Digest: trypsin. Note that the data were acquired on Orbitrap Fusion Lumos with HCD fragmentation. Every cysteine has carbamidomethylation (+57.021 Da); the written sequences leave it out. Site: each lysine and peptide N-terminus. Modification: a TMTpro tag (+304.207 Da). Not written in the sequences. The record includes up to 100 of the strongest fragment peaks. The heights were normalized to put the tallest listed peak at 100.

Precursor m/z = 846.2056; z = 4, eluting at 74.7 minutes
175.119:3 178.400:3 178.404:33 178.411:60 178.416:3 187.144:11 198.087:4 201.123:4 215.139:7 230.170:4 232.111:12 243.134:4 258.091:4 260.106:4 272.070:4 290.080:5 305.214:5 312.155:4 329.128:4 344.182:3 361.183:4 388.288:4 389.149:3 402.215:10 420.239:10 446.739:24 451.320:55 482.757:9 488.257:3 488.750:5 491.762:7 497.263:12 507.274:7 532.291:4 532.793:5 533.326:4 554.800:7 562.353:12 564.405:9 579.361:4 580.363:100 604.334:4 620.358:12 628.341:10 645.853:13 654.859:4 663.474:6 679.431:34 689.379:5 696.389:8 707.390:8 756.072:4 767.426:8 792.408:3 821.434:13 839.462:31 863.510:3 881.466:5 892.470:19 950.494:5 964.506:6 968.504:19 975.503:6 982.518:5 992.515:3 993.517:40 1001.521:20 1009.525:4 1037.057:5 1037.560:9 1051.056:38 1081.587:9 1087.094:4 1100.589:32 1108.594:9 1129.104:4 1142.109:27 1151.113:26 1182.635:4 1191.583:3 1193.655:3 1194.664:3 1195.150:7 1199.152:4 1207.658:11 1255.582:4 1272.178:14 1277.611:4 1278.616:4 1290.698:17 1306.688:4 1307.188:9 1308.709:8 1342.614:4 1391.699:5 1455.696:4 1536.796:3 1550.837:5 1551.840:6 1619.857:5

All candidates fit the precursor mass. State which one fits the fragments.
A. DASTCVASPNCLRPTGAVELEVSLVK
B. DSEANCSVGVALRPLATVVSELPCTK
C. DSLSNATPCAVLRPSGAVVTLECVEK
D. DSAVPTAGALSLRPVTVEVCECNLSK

Candidate C. Matching b and y ions: 4 for A, 3 for B, 21 for C and 3 for D.

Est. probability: 99%
Peaks accounted for: internal TL-CO at 187.144; internal SL at 201.123; internal TL at 215.139; internal CV-CO at 232.111; internal LE at 243.134; internal PC at 258.091; internal CV at 260.106; internal EC-H2O at 272.070; internal EC at 290.080; cleaved tag at 305.214; internal PCA at 329.128; internal TLE at 344.182; internal ECV at 389.149; b(1) at 420.239; y(1) at 451.320; b(2) at 507.274; y(6)-H2O²⁺ at 532.291; y(6)-H2O²⁺ 13C at 532.793; y(2)-H2O at 562.353; y(2) at 580.363; b(3) at 620.358; y(3) at 679.431; b(4)-H2O at 689.379; b(4) at 707.390; b(5) at 821.434; y(4) at 839.462; b(6) at 892.470; y(5)-H2O at 950.494; y(5) at 968.504; b(7)-H2O at 975.503; b(17)-H2O²⁺ at 992.515; b(7) at 993.517; b(17)²⁺ at 1001.521; b(18)²⁺ at 1051.056; y(6) at 1081.587; b(19)²⁺ at 1100.589; b(20)-H2O²⁺ at 1142.109; b(20)²⁺ at 1151.113; y(7) at 1182.635; y(19)²⁺ at 1195.150; b(21)-NH3²⁺ at 1199.152; b(21)²⁺ at 1207.658; b(22)²⁺ at 1272.178
Apparently also in the isolation window: DLYANTVLSGGTTM(ox)YPGIADR (3+), giving y(1) at 175.119; y(3) at 361.183; b(2) at 533.326; y(6) at 628.341; b(3) at 696.389; b(4) at 767.426; b(5) at 881.466; b(6) at 982.518; b(8) at 1194.664